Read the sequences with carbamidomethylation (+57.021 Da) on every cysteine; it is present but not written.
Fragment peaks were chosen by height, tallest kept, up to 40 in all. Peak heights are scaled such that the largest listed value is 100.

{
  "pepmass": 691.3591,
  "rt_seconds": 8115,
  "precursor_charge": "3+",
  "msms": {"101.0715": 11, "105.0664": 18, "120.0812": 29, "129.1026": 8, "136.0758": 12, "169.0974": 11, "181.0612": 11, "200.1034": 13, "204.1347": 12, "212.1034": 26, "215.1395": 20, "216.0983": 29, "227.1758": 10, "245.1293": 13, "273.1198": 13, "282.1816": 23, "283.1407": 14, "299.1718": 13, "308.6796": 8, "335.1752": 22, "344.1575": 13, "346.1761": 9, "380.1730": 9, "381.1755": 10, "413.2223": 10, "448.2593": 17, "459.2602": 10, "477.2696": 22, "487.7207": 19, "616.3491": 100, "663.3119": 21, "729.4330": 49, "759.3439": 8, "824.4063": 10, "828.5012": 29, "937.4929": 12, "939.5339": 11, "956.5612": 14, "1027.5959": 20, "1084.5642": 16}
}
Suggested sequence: SQGAFSNPNAAAQVLPALMGK
Assignment confidence: 99%
Modifications: none | Explained intensity: 68% | Bond coverage: 11 of 20 | Source protein: Transcobalamin-1 (TCN1, P20061) | Location: 277-297
Annotation: 101.0715 is Q immonium, 120.0812 is F immonium, 129.1026 is y1-H2O, 169.0974 is int PA, 200.1034 is int AQ, 204.1347 is y2, 212.1034 is int NP, 216.0983 is b2, 273.1198 is b3, 282.1816 is int LPA, 283.1407 is int PNA, 299.1718 is int AQV, 308.6796 is y6++, 335.1752 is y3, 344.1575 is b4, 413.2223 is int PALM, 448.2593 is y4, 616.3491 is y6, 729.4330 is y7, 828.5012 is y8, 939.5339 is y9-NH3, 956.5612 is y9, 1027.5959 is y10

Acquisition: The sample originates from Homo sapiens. Sample details: material: stimulated saliva; extract: LysC and trypsin digest; method: nano-LC C18 reversed phase, Q Exactive HF, top12 DDA HCD. Method used for fragmentation: HCD.